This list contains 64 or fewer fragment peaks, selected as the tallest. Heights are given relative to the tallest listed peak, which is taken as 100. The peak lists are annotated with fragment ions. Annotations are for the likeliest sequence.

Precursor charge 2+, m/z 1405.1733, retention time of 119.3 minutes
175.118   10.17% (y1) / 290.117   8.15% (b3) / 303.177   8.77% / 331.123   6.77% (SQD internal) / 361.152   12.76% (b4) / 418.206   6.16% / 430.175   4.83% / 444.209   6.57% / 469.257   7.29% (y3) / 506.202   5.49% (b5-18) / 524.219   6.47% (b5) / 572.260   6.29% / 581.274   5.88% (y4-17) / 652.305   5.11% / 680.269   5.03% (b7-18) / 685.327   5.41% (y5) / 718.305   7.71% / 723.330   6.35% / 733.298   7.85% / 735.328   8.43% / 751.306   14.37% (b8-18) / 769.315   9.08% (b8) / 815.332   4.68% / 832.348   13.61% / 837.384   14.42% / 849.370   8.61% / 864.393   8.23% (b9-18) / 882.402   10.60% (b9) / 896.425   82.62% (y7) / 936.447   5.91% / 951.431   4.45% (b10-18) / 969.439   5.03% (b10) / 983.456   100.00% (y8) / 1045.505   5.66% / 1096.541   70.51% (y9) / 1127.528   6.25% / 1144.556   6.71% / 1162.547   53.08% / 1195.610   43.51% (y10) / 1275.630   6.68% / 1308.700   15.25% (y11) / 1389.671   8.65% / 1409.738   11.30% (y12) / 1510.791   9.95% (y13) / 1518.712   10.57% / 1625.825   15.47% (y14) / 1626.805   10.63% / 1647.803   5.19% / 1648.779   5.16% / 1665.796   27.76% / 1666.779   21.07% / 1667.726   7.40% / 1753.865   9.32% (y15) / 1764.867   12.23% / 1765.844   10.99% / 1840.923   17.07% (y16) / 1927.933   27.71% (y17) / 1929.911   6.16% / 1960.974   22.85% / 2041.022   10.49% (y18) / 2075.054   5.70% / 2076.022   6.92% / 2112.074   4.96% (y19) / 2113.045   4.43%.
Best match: SMAAYSSALSSQDTTLVLSPNSEFFR
Certainty: 99%
Elemental formula: C122H189N31O43S
Mass error: +1.6 ppm
Backbone bonds with an ion: 19 of 25
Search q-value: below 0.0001
Measured neutral mass: 2808.332 Da
Order not fixed by the main ion series: S1-A3, P20-N21, S22-E23

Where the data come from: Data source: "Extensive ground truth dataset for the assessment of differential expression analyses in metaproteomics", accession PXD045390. The digestion used trypsin. Instrument = Orbitrap Exploris 480; fragmentation = HCD.